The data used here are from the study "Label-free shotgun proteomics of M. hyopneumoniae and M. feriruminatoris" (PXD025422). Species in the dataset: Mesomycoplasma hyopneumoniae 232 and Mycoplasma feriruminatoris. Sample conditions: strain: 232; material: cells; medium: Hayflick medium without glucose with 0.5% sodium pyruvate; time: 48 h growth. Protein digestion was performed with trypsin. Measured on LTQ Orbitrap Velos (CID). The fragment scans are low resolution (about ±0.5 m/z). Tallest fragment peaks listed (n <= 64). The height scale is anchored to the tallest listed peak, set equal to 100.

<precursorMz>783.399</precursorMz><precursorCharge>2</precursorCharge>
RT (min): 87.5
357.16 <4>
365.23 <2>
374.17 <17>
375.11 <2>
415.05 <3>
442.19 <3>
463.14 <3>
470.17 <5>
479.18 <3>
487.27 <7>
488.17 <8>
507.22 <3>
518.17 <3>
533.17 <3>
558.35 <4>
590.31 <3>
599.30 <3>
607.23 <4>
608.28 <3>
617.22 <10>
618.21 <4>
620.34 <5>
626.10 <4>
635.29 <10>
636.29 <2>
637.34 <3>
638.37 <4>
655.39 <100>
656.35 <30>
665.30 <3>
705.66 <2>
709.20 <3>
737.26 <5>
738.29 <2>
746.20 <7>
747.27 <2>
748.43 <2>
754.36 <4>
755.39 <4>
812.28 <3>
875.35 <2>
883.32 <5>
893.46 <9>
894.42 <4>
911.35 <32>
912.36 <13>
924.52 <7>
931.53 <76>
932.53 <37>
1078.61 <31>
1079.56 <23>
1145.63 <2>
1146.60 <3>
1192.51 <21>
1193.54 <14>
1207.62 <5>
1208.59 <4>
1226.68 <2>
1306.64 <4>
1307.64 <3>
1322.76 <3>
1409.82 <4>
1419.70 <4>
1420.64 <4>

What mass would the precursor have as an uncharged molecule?
Using (m/z − 1.00728) × 2, the mass is 1564.783 Da.

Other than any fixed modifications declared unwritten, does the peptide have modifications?
Nope.

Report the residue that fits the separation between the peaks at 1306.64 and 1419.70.
The step is 113.06; leucine or isoleucine (L/I) has residue mass 113.08 and matches it.

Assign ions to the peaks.
y6 = 655.39, y8 = 931.53, y8+i = 932.53, b8 = 911.35, y9 = 1078.61, y6+i = 656.35, y9+i = 1079.56, b11 = 1192.51, y3 = 374.17, b11+i = 1193.54, b8+i = 912.36, b6 = 635.29, b6-H2O = 617.22, b8-H2O = 893.46, b5 = 488.17, y4 = 487.27, b5-H2O = 470.17, y10 = 1207.62, a8 = 883.32, b13 = 1419.70, b8-H2O+i = 894.42, a7 = 754.36, y3-NH3 = 357.16, b12 = 1306.64, y12 = 1409.82, y5 = 558.35, y10+i = 1208.59, b13+i = 1420.64, a6 = 607.23, y6-NH3 = 638.37, y11 = 1322.76, y6-H2O = 637.34, b12+i = 1307.64, b6+i = 636.29, y3+i = 375.11

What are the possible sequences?
GVSDEFFEPAINLK
Confidence: firm
Alternative assignments: n/a

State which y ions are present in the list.
y3, y4, y5, y6, y8, y9, y10, y11 and y12.

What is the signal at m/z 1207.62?
m/z 1207.62 is y10: the last 10 residues (EFFEPAINLK), charge 1+.